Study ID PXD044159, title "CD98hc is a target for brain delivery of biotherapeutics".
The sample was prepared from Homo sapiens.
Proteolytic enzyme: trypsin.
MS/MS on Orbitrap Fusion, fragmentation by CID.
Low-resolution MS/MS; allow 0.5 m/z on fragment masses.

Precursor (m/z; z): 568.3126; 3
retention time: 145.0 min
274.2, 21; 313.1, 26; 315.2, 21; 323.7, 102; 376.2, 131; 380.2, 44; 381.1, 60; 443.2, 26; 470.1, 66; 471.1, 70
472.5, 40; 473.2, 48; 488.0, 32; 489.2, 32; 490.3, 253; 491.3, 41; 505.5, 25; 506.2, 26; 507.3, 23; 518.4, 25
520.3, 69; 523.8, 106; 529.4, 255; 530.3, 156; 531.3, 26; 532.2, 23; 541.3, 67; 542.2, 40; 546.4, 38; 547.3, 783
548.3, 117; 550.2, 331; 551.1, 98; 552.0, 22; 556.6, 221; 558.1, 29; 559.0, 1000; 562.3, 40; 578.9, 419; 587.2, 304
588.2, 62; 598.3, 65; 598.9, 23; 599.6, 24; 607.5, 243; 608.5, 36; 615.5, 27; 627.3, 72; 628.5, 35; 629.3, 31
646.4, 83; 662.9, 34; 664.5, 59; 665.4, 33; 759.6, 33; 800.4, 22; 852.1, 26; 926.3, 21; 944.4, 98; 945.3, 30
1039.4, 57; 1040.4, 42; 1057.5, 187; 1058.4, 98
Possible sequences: {"GSVEDIP[Oxidation]VMLVGNK[TMT6plex]": "tentative", "GSVEDIPVM[Oxidation]LVGNK[TMT6plex]": "doubtful"}
The doubt is over which residue is modified.
Species: Homo sapiens
Annotation, taking the likeliest candidate:
274.2 → y3++
323.7 → y4++
376.2 → y1
490.3 → y2
491.3 → y2 13C
529.4 → b10++ or y3-H2O
547.3 → y3
548.3 → y3 13C
578.9 → b11++
607.5 → b12++
646.4 → y4
759.6 → y5
944.4 → b9
945.3 → b9 13C
1057.5 → b10
1058.4 → b10 13C